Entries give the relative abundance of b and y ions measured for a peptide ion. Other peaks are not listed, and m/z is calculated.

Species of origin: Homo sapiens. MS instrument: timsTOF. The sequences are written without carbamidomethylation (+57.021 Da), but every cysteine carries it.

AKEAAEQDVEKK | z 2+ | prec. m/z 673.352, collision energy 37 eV
275.208 87 y_2
329.182 72 b_3
400.219 55 b_4
404.250 62 y_3
471.256 44 b_5
600.299 44 b_6
618.346 87 y_5
728.357 66 b_7
746.404 80 y_6
843.384 53 b_8
875.447 53 y_7
942.453 51 b_9
946.484 100 y_8
1017.521 48 y_9
1071.495 70 b_10
1146.564 28 y_10
1199.590 87 b_11

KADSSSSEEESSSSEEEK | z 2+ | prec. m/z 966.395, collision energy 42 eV
276.155 100 y_2
405.198 79 y_3
489.230 89 b_5
663.294 84 b_7
708.305 63 y_6
1050.422 27 b_10
1137.454 37 b_11
1140.454 48 y_10

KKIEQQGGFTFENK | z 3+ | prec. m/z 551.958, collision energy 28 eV
314.195 40 b_5^2
390.198 61 y_3
450.217 23 y_8^2
499.324 28 b_4
537.267 67 y_4
559.304 14 b_10^2
627.382 7 b_5
638.314 100 y_5
755.441 53 b_6
785.383 33 y_6
812.462 38 b_7
842.404 29 y_7
869.484 46 b_8
899.426 33 y_8
1027.484 32 y_9

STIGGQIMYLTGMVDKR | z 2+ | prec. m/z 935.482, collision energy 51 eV
303.214 54 y_2
359.193 16 b_4
416.214 32 b_5
418.241 15 y_3
517.309 15 y_4
544.273 15 b_6
648.350 14 y_5
657.357 23 b_7
705.371 67 y_6
788.397 8 b_8
806.419 100 y_7
919.503 63 y_8
951.460 18 b_9
1064.545 8 b_10
1082.566 51 y_9
1165.592 15 b_11
1213.607 38 y_10
1222.614 3 b_12
1326.691 12 y_11
1454.749 17 y_12
1511.771 13 y_13
1568.792 8 y_14

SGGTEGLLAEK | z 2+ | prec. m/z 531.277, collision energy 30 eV
276.155 63 y_2
303.130 72 b_4
347.193 100 y_3
432.173 61 b_5
460.277 54 y_4
573.361 42 y_5
602.278 45 b_7
630.382 60 y_6
715.362 22 b_8
759.425 82 y_7
786.399 95 b_9
860.472 43 y_8
915.442 50 b_10
917.494 54 y_9
974.515 17 y_10

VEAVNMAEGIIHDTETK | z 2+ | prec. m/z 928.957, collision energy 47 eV
229.118 29 b_2
248.160 43 y_2
300.155 85 b_3
377.203 16 y_3
399.224 43 b_4
478.251 68 y_4
513.267 33 b_5
593.278 57 y_5
644.307 29 b_6
715.344 36 b_7
730.337 100 y_6
843.421 79 y_7
844.387 7 b_8
901.408 18 b_9
956.505 13 y_8
1013.526 68 y_9
1014.492 12 b_10
1127.577 4 b_11
1142.569 31 y_10
1213.606 51 y_11
1264.635 5 b_12
1344.646 20 y_12
1379.662 5 b_13
1458.689 17 y_13
1557.758 5 y_14
1609.753 10 b_15
1628.795 1 y_15

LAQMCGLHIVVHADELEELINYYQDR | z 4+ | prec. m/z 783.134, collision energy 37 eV
418.204 15 y_3
429.691 27 y_6^2
486.233 14 y_7^2
581.268 32 y_4
604.258 9 b_5
680.355 11 b_12^2
744.331 22 y_5
837.908 25 b_15^2
858.374 29 y_6
894.450 12 b_16^2
911.423 11 b_8
954.442 8 y_15^2
958.971 18 b_17^2
971.458 12 y_7
1023.493 100 b_18^2
1024.507 28 b_9
1080.035 22 b_19^2
1084.542 5 y_8
1222.644 25 b_11

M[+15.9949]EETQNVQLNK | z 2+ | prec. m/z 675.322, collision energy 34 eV
374.240 57 y_3
502.298 48 y_4
601.367 94 y_5
715.410 100 y_6
843.468 53 y_7
944.516 36 y_8
1073.559 22 y_9

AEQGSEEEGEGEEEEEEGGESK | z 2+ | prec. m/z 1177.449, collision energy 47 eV
329.146 49 b_3
386.167 44 b_4
731.284 34 b_7
860.327 100 b_8
864.358 46 y_8
917.348 35 b_9

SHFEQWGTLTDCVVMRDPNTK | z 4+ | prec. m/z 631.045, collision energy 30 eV
225.098 42 b_2
248.160 72 y_2
372.167 60 b_3
459.256 100 y_4
487.212 35 b_8^2
501.209 59 b_4
594.278 72 b_10^2
610.300 50 y_10^2
629.268 50 b_5
667.813 50 y_11^2
718.337 98 y_12^2
730.384 31 y_6
774.879 26 y_13^2
815.347 25 b_6
825.403 49 y_14^2
853.914 96 y_15^2
861.425 46 y_7
872.369 27 b_7
960.493 26 y_8
973.416 34 b_8
974.446 31 b_16^2
1059.562 80 y_9

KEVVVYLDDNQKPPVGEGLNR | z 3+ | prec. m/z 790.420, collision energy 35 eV
357.213 30 b_3
456.282 34 b_4
459.267 25 y_4
469.756 100 y_9^2
533.804 47 y_10^2
555.350 39 b_5
588.310 41 y_5
645.331 50 y_6
712.368 31 y_13^2
718.413 33 b_6
764.904 31 b_13^2
826.424 45 y_15^2
831.497 5 b_7
841.453 27 y_8
907.955 56 y_16^2
938.505 31 y_9
946.524 35 b_8
955.997 24 b_17^2
957.489 33 y_17^2
1007.024 33 y_18^2
1056.558 48 y_19^2
1061.551 22 b_9
1121.079 35 y_20^2

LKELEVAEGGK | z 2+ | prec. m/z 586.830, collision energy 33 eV
242.186 21 b_2
261.156 23 y_3
371.229 25 b_3
390.198 22 y_4
461.235 37 y_5
484.313 25 b_4
560.304 74 y_6
613.356 16 b_5
689.346 65 y_7
712.424 15 b_6
783.461 15 b_7
802.430 99 y_8
912.504 27 b_8
931.473 100 y_9
969.525 10 b_9
1026.547 15 b_10
1059.568 15 y_10

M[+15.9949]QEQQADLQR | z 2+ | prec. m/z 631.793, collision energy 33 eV
276.101 66 b_2
405.144 64 b_3
416.262 40 y_3
531.289 86 y_4
533.202 38 b_4
602.326 79 y_5
661.261 18 b_5
730.384 50 y_6
732.298 49 b_6
847.325 88 b_7
858.443 42 y_7
960.409 40 b_8
987.485 100 y_8
1115.544 62 y_9

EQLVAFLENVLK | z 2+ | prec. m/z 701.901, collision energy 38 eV
371.193 56 b_3
602.351 50 y_5
688.366 48 b_6
862.503 22 y_7
933.540 100 y_8
1032.609 42 y_9